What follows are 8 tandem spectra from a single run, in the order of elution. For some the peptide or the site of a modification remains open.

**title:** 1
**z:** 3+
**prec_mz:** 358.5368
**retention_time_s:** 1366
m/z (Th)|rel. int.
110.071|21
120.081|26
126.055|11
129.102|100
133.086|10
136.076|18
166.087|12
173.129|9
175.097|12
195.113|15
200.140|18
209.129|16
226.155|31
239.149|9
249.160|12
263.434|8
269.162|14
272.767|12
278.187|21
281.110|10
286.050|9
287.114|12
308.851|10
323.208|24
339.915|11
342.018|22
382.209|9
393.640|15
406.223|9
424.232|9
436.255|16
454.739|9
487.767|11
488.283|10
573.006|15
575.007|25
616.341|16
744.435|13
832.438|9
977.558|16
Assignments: no ion series assigned
Best hit: unidentified
Precursor neutral mass: 1072.589 Da

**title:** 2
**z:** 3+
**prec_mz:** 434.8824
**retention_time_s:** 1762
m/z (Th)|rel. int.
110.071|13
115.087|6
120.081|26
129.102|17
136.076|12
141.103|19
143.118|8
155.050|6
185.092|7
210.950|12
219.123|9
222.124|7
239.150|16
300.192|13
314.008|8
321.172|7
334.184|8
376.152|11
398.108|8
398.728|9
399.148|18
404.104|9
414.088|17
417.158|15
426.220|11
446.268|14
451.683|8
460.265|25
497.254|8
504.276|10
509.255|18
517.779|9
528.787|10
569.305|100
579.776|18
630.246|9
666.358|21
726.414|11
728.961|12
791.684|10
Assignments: no ion series assigned
Best hit: unassigned
Precursor neutral mass: 1301.625 Da

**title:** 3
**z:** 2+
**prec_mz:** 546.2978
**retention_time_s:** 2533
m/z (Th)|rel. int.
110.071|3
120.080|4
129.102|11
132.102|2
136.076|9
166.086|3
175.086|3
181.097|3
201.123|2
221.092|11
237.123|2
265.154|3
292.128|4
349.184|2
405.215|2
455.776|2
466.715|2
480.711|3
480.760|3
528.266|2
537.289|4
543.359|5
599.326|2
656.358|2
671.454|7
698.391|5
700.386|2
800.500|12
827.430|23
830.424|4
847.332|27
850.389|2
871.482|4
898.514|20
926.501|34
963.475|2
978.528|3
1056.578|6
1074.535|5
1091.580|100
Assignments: no ion series assigned
Best hit: unidentified
Precursor neutral mass: 1090.581 Da

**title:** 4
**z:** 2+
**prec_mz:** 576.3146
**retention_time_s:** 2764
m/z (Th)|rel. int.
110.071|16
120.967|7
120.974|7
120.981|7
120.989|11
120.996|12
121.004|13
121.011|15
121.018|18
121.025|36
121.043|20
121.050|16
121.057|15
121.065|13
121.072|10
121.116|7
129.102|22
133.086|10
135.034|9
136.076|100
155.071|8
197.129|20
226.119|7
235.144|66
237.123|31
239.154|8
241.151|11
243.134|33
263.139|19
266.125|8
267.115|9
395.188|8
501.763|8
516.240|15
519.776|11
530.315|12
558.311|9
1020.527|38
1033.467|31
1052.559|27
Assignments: no ion series assigned
Best hit: unassigned
Precursor neutral mass: 1150.615 Da

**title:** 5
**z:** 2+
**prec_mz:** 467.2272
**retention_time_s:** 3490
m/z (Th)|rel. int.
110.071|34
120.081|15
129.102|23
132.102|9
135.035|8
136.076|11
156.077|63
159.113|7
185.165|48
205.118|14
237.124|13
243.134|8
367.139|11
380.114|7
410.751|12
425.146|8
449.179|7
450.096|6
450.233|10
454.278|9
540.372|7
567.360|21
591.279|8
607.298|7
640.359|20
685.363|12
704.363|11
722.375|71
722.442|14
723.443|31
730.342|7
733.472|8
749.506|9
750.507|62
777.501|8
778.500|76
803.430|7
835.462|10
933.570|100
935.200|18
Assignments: no ion series assigned
Best hit: no reliable match
Precursor neutral mass: 932.440 Da

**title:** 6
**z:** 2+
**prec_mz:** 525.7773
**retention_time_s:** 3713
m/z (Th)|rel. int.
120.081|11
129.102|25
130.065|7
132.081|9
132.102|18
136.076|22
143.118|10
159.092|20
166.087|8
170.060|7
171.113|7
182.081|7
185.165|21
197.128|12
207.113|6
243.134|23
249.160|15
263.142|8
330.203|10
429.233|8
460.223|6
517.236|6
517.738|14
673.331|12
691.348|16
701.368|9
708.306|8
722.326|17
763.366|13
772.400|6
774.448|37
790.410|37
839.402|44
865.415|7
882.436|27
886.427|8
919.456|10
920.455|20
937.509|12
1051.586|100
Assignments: no ion series assigned
Best hit: unidentified
Precursor neutral mass: 1049.540 Da

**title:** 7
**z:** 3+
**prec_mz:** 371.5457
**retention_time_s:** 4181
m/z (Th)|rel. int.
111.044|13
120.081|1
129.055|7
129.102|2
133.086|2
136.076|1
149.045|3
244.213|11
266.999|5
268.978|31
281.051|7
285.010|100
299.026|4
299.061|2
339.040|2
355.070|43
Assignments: no ion series assigned
Best hit: unassigned
Precursor neutral mass: 1111.615 Da

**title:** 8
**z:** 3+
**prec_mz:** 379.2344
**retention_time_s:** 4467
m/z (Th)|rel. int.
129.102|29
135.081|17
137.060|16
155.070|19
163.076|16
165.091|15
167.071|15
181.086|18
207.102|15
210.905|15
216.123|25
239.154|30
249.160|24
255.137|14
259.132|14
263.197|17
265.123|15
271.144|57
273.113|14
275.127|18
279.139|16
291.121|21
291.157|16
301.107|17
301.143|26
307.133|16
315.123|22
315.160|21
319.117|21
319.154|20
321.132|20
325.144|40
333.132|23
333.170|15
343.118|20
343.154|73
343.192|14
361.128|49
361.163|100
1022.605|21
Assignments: no ion series assigned
Best hit: not identified
Precursor neutral mass: 1134.681 Da

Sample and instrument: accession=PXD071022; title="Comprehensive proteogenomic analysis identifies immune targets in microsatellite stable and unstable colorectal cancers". Source species: Homo sapiens. Recorded for this sample: material: primary tumor tissue (colon); clinical group: mucinous adenocarcinoma; extract: HLA class I peptides (W6/32 immunoprecipitation). Note that the peptides were measured with no protease digestion. These spectra were measured on Orbitrap Ascend.